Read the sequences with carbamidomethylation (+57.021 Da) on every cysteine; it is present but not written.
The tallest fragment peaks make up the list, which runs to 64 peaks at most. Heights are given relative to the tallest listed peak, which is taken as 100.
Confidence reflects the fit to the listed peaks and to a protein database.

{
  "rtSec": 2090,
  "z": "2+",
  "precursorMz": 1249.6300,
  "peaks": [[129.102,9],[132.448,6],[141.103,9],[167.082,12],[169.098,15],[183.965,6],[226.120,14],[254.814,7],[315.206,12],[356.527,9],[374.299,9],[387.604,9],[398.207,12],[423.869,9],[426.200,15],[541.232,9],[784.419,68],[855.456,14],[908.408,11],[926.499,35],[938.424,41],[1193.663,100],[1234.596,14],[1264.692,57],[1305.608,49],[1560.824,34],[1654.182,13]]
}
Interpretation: PSAAAPQAEN[+0.9840]GPAAAPAVAAPAATEAPK
How sure: fairly confident
Modified residues: deamidation on N10; Calculated monoisotopic mass: 2497.2449 Da; Backbone bonds with an ion: 8 of 27; From protein: Spliceosome associated factor 3, U4/U6 recycling protein (SART3, Q15020); Protein's organism: Homo sapiens; Neutral mass: 2497.245 Da; Order not shown by the fragments: P1-A5, P6-N10, G11-A14, P16-V18, P21-E25, A26-K28
Peak labels:
315.206 y3
784.419 y8
855.456 y9
926.499 y10
1193.663 y13
1264.692 y14
1560.824 y18
398.207 b5
938.424 b10
1305.608 b15
129.102 y1-H2O
167.082 b2-H2O
141.103 int(AP-CO)
169.098 int(AP)
226.120 int(PQ)
426.200 int(PQAE)

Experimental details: The sample derives from Homo sapiens. The proteins were cleaved with trypsin. The fragmentation method was HCD.